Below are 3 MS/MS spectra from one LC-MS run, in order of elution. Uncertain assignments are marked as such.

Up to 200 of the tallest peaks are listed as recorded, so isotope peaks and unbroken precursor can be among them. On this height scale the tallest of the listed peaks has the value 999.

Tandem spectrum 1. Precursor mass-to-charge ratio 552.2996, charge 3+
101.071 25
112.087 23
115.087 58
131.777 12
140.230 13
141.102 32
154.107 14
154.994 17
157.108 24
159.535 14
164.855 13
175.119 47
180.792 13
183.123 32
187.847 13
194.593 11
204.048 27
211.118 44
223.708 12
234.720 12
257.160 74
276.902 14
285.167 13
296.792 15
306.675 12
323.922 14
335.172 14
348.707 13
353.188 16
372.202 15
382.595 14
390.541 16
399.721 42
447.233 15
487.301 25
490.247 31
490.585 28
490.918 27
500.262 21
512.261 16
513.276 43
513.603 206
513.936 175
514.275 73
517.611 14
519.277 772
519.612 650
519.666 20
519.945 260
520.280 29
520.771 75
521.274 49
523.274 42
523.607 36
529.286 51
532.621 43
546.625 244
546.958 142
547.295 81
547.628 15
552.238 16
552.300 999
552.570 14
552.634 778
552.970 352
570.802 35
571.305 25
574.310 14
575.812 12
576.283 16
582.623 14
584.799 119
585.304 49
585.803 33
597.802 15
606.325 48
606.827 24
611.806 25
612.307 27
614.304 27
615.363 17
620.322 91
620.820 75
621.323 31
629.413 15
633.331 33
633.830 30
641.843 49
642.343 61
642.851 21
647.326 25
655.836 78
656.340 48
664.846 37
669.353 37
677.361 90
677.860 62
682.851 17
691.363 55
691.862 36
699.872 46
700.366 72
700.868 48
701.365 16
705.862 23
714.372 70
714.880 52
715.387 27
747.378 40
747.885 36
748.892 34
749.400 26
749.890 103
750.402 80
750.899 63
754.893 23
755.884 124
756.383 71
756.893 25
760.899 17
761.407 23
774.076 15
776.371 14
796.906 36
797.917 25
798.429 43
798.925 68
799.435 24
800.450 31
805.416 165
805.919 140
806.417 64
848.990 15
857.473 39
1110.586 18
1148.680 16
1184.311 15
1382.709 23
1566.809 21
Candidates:
1) RGASGAGLAGGSLSLGQPV - 30%
What each peak is: 519.277 b13-H2O²⁺, 546.625 precursor-NH3³⁺, 546.958 precursor-NH3³⁺ iso1, 547.295 precursor-NH3³⁺ iso2, 798.429 b10, 399.721 b10²⁺, 857.473 y9, 800.450 y8, 101.071 immonium Q, 799.435 b10 iso1, 761.407 b18-NH3²⁺ iso1, 112.087 immonium R-NH3, 500.262 b6, 760.899 b18-NH3²⁺, 372.202 b4, 547.628 precursor-NH3³⁺ iso3, 285.167 b3

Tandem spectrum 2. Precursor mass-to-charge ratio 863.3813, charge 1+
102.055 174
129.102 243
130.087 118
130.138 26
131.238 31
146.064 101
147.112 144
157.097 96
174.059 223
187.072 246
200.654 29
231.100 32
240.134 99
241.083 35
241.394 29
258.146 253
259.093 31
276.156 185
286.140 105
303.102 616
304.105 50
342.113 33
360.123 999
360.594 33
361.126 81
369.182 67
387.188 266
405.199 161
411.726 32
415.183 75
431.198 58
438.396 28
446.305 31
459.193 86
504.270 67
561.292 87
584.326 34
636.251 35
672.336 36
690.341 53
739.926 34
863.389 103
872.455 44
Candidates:
1) [Acetyl]-MEGLSDVA - 70%
2) PDM[Oxidation]LDEK - 15%
The evidence is split between these peptides.
What each peak is under the best match: 360.123 b3, 303.102 b2, 387.188 int EGLS, 258.146 int GLS, 187.072 int EG, 174.059 b1, 102.055 immonium E, 286.140 y3-H2O, 863.389 precursor, 146.064 a1, 240.134 int GLS-H2O, 561.292 y6, 361.126 b3 iso1, 504.270 y5, 690.341 y7, 304.105 b2 iso1, 672.336 y7-H2O

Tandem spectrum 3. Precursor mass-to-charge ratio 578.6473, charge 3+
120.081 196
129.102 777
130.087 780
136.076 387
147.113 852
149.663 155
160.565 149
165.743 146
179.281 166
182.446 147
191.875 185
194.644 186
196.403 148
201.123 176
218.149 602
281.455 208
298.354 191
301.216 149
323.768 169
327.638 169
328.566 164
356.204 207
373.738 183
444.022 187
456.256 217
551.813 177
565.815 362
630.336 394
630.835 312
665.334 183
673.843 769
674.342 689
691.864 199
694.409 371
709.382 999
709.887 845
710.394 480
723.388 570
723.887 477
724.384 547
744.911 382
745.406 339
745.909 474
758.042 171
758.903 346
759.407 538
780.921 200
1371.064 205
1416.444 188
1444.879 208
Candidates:
1) ALRDVRQQYESVAAK - 99%
What each peak is: 147.113 y1, 130.087 y1-NH3, 129.102 y1-H2O, 673.843 b11²⁺, 674.342 b11²⁺ iso1, 218.149 y2, 723.388 b12²⁺, 724.384 b12²⁺ iso2, 759.407 b13²⁺ iso1, 723.887 b12²⁺ iso1, 630.336 b10²⁺, 136.076 immonium Y, 694.409 b6-NH3, 565.815 b9²⁺, 758.903 b13²⁺, 630.835 b10²⁺ iso1, 456.256 b4, 665.334 b11-NH3²⁺, 201.123 y2-NH3

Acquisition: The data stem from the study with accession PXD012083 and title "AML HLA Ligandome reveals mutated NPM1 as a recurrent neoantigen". Species: Homo sapiens. The sample: material: peripheral blood mononuclear cells; clinical group: acute myeloid leukemia; extract: HLA-bound peptides (immunoprecipitation). These peptides were analyzed without prior protease digestion. The experiment used HCD for fragmentation.